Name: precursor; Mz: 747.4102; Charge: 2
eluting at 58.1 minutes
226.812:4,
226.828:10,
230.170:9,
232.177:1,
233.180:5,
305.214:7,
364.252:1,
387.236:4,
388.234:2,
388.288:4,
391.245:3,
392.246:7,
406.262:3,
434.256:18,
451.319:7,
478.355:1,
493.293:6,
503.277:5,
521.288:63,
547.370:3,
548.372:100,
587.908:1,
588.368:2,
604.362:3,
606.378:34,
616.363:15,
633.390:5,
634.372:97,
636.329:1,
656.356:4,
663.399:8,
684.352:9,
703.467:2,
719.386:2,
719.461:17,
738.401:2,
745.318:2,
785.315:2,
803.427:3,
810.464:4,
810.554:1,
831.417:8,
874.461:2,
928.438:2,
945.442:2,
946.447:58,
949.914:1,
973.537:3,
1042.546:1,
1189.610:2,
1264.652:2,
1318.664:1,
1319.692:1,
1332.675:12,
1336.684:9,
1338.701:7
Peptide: [TMTpro]-SEYFDPK[TMTpro]
Conf.: very strong
Next best: -
Theoretical neutral mass: 1492.8059 Da; Mass error: -0.0 ppm; Intensity explained: 50%; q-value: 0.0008; Stretches of unproven order: none
Annotated peaks:
mz,ion
305.214,intact tag
364.252,a1
392.246,b1
451.319,y1
493.293,a2
503.277,b2-H2O
521.288,b2
548.372,y2
656.356,a3
663.399,y3
684.352,b3
738.401,parent-H2O²⁺
803.427,a4
810.464,y4
831.417,b4
928.438,b5-H2O
946.447,b5
973.537,y5

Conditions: The biological source of the sample is Bdellovibrio bacteriovorus HD100. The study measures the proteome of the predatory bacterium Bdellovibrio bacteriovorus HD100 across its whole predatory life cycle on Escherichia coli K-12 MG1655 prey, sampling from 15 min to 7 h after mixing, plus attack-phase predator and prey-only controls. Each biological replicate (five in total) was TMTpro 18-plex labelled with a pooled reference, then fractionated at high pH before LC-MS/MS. The sample: strain: HD100 and K-12 MG1655; material: cell pellet; genotype: wild type; medium: Ca/HEPES buffer. Digestion: trypsin. Measured on Orbitrap Fusion Lumos.